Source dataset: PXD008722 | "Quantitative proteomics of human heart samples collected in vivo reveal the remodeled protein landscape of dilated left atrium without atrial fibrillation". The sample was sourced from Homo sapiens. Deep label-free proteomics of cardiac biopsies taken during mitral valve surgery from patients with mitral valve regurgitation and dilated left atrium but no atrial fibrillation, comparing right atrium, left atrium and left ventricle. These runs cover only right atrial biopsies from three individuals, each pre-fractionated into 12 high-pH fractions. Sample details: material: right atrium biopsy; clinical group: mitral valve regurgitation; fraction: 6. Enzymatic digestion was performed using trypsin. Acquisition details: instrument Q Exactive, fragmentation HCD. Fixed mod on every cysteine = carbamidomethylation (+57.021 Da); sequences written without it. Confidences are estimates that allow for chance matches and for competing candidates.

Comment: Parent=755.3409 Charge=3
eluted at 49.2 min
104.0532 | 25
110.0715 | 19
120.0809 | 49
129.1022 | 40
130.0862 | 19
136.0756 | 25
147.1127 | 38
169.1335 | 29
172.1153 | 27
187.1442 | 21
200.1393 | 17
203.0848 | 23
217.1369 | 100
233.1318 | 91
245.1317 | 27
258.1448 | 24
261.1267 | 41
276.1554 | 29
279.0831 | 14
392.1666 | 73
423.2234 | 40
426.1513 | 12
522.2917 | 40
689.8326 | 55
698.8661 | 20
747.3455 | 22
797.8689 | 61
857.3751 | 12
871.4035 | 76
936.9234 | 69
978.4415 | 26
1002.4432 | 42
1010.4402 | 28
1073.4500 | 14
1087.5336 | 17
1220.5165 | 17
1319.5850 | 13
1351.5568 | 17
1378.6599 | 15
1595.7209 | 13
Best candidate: M[Oxidation]IMMFTDGGEDRVQDVFEK [0.80]; else MIM[Oxidation]MFTDGGEDRVQDVFEK [0.20]
Protein: Voltage-dependent calcium channel subunit alpha-2/delta-2 (CACNA2D2, Q9NY47)
Taxon: Homo sapiens
Measured neutral mass: 2263.001 Da
Marked peaks under the best match:
104.0532 | 25 "immonium M"
110.0715 | 19 "unassigned"
120.0809 | 49 "immonium F"
129.1022 | 40 "y1-H2O"
130.0862 | 19 "y1-NH3"
136.0756 | 25 "unassigned"
147.1127 | 38 "y1"
169.1335 | 29 "unassigned"
172.1153 | 27 "unassigned"
187.1442 | 21 "unassigned"
200.1393 | 17 "unassigned"
203.0848 | 23 "unassigned"
217.1369 | 100 "int. IM-CO"
233.1318 | 91 "a2"
245.1317 | 27 "int. IM"
258.1448 | 24 "y2-H2O"
261.1267 | 41 "b2"
276.1554 | 29 "y2"
279.0831 | 14 "unassigned"
392.1666 | 73 "b3"
423.2234 | 40 "y3"
426.1513 | 12 "unassigned"
522.2917 | 40 "y4"
689.8326 | 55 "y12^2"
698.8661 | 20 "unassigned"
747.3455 | 22 "y13^2"
797.8689 | 61 "y14^2"
857.3751 | 12 "unassigned"
871.4035 | 76 "y15^2"
936.9234 | 69 "y16^2"
978.4415 | 26 "unassigned"
1002.4432 | 42 "y17^2"
1010.4402 | 28 "unassigned"
1073.4500 | 14 "unassigned"
1087.5336 | 17 "unassigned"
1220.5165 | 17 "unassigned"
1319.5850 | 13 "unassigned"
1351.5568 | 17 "unassigned"
1378.6599 | 15 "y12"
1595.7209 | 13 "unassigned"